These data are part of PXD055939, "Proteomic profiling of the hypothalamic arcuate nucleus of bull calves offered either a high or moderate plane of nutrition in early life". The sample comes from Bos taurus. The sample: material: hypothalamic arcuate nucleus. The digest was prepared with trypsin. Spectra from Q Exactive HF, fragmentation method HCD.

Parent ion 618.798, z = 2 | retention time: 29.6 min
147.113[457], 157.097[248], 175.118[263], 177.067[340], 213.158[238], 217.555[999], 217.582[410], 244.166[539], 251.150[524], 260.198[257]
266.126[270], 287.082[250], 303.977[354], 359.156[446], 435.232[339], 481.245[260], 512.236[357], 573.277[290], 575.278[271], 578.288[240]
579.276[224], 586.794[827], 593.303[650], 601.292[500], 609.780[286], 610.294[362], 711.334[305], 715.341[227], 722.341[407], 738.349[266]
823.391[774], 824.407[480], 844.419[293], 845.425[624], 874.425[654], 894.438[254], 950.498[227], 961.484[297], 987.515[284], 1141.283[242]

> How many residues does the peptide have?
Length: 12 residues.

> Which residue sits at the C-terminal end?
Arginine (R).

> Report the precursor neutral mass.
The m/z less the proton mass (1.00728), all multiplied by 2, is 1235.581 Da.

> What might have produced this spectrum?
LGDGATESAPYR, 99%

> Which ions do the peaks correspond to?
175.12 y1 | 359.16 internal GATE | 435.23 y3 | 593.30 y5 | 609.78 precursor-H2O++ | 722.34 y6 | 823.39 y7 | 894.44 y8

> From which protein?
Mitochondrial uncoupling protein 4 (SLC25A27, A0AAA9TG98), residues 58 to 69.

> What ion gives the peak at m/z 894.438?
That peak, m/z 894.438, is y8: the last 8 residues (ATESAPYR), charge 1+.

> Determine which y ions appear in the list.
y1, y3, y5, y6, y7 and y8.